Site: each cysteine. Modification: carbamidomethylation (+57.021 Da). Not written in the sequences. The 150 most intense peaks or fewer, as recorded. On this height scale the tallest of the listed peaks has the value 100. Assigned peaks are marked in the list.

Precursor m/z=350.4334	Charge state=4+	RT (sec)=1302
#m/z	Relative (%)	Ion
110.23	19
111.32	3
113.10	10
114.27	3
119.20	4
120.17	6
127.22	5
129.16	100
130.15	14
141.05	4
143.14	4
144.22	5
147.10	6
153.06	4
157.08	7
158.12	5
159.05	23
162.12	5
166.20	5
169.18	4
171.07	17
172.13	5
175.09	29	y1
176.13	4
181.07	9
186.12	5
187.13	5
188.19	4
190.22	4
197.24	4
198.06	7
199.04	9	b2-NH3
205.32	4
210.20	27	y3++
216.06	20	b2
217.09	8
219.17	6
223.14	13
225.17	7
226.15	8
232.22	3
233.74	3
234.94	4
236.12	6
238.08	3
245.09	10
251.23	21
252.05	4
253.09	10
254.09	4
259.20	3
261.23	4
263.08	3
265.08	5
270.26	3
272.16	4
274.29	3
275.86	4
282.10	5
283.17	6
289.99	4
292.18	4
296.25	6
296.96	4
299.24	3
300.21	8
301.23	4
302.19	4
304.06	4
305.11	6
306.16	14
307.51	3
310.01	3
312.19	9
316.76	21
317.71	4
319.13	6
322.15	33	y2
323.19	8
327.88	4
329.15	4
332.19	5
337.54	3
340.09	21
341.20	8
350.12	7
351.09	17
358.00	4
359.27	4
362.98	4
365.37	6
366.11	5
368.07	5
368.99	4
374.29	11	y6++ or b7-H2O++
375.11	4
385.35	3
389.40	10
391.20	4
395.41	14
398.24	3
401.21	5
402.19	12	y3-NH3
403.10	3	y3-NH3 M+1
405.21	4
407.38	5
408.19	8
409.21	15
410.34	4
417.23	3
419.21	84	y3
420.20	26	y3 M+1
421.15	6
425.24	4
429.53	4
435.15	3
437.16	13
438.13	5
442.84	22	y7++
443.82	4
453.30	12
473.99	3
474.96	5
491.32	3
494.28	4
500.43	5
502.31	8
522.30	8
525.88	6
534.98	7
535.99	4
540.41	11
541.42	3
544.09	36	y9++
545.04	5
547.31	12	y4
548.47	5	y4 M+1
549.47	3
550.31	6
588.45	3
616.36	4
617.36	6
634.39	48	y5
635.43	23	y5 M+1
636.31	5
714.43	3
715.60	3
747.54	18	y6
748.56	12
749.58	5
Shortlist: {"TNPSDHLSKPFR": "99%"}
PTMs: none
Chemical formula: C61H95N19O19
Intensity explained: 31%
Backbone bonds with an ion: 9 of 11

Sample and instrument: Material from Methylorubrum extorquens PA1 was analysed. The sample: strain: PA1; material: bacterial cells; setting: in planta (Arabidopsis thaliana phyllosphere). Cleavage enzyme: trypsin. Fragmentation: HCD; instrument: Orbitrap Fusion. Fragment tolerance: 0.5 m/z.